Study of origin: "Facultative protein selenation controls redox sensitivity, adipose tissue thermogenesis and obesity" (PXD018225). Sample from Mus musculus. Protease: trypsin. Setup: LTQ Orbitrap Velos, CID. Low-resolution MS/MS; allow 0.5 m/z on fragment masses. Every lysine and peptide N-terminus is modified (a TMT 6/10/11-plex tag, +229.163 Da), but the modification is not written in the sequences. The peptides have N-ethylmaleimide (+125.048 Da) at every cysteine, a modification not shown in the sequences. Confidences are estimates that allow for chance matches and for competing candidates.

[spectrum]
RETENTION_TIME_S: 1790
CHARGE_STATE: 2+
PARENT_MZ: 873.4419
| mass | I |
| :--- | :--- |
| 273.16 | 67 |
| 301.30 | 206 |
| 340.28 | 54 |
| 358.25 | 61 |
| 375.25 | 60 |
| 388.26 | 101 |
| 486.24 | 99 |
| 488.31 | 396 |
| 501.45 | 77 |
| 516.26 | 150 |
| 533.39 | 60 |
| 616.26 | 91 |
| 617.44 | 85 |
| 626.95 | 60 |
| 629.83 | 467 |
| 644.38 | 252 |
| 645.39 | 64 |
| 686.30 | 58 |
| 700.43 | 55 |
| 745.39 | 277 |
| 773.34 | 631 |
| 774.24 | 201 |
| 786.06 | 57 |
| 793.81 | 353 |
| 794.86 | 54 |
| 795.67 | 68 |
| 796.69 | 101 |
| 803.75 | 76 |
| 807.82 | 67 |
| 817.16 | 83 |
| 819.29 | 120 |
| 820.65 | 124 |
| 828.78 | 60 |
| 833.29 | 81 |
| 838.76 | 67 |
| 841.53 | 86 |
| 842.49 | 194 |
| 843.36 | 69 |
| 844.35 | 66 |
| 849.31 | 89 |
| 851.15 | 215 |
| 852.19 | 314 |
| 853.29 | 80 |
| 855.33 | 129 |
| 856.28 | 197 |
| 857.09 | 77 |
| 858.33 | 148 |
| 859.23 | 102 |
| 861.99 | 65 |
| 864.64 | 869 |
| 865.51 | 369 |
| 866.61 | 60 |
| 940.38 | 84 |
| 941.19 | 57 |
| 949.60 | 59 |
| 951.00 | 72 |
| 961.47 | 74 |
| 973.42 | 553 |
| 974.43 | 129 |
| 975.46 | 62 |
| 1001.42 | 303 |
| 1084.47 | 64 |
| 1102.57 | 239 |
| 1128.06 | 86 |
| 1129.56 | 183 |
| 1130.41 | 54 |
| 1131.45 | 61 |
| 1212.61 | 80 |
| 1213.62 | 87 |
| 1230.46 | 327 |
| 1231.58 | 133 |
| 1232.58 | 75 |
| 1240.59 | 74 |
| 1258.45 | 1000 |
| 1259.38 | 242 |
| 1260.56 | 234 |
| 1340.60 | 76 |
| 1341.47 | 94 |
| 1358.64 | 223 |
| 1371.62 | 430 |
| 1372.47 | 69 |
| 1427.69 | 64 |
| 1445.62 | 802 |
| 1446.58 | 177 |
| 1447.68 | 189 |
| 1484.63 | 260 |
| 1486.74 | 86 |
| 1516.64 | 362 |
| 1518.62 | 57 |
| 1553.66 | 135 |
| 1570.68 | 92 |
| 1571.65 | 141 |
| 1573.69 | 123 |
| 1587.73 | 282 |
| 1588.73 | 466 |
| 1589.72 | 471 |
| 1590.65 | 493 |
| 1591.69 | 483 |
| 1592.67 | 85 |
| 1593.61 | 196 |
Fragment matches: a1 = 273.16 | b1 = 301.30 | y3-17 = 358.25 | y3 = 375.25 | b2 = 388.26 | y4 or a3 = 488.31 | b3 = 516.26 | a4 or y9^2 = 616.26 | b4 = 644.38 | b4 iso1 = 645.39 | y6 = 745.39 | b5 = 773.34 | b5 iso1 = 774.24 | precursor-18^2 = 864.64 | y7 = 973.42 | y7 iso1 = 974.43 | b6 = 1001.42 | y8-18 = 1084.47 | y8 = 1102.57 | b7 = 1129.56 | b7 iso1 = 1130.41 | y9-18 = 1212.61 | y9 = 1230.46 | y9 iso1 = 1231.58 | b8-18 = 1240.59 | b8 = 1258.45 | b8 iso1 = 1259.38 | y10-18 = 1340.60 | y10 = 1358.64 | b9 = 1371.62 | b9 iso1 = 1372.47 | y11-18 = 1427.69 | y11 = 1445.62 | y11 iso1 = 1446.58 | b10 = 1484.63 | b11-18 = 1553.66 | b11 = 1571.65
Candidates, best first: {"ASQQECQEILSR": "99%"}
PTMs: only the fixed ones
Monoisotopic mass: 1744.8617 Da
Error: +4.3 ppm
Measured neutral mass: 1744.869 Da
Order not fixed by the main ion series: none